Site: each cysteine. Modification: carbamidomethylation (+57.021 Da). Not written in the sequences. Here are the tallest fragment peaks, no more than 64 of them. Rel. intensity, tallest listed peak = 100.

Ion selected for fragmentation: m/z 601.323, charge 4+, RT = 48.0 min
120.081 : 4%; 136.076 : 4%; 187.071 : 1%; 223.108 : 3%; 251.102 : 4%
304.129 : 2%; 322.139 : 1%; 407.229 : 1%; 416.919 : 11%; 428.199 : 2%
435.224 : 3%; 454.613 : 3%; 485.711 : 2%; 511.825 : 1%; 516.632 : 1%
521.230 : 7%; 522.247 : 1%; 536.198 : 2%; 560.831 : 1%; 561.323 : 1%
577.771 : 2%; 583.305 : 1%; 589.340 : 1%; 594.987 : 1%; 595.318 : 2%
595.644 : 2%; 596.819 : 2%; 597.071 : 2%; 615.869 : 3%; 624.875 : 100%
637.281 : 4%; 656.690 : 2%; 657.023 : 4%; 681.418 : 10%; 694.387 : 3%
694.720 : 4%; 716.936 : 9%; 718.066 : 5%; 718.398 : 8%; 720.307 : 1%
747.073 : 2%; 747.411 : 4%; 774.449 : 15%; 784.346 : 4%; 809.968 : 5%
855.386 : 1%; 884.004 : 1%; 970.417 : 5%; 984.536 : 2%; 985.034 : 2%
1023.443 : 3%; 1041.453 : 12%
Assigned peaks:
120.081: imm. F
136.076: imm. Y
187.071: internal AD
223.108: a2
251.102: b2
304.129: b3-H2O
322.139: b3
407.229: a4
416.919: y11+++
435.224: b4
454.613: y12+++
511.825: y9++
516.632: y14+++
589.340: y16+++
596.819: precursor-H2O++++
597.071: precursor-NH3++++
615.869: y11-H2O++
624.875: y11++
637.281: b6
656.690: y18+++
657.023: y18+++ M+1
681.418: y12++
694.387: y19+++
694.720: y19+++ M+1
716.936: y13++
718.066: y20+++
718.398: y20+++ M+1
747.073: y21+++
747.411: y21+++ M+1
774.449: y14++
784.346: b7
809.968: y15++
855.386: b8
970.417: b9
984.536: y18++
985.034: y18++ M+1
1023.443: b10-H2O
1041.453: b10
Assignment: YSALSDFADALPEPLRVAKPNK
Match confidence: 0.99
PTMs: none | Molecular formula: C109H172N28O33 | Calculated monoisotopic mass: 2401.2642 Da | Cleavages seen: 11 of 21 | Order taken from the database: S5-D6, P12-E13, P14-K22

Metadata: Experimental condition: run type: standard. Fragmentation | HCD. The peptides are synthetic standards.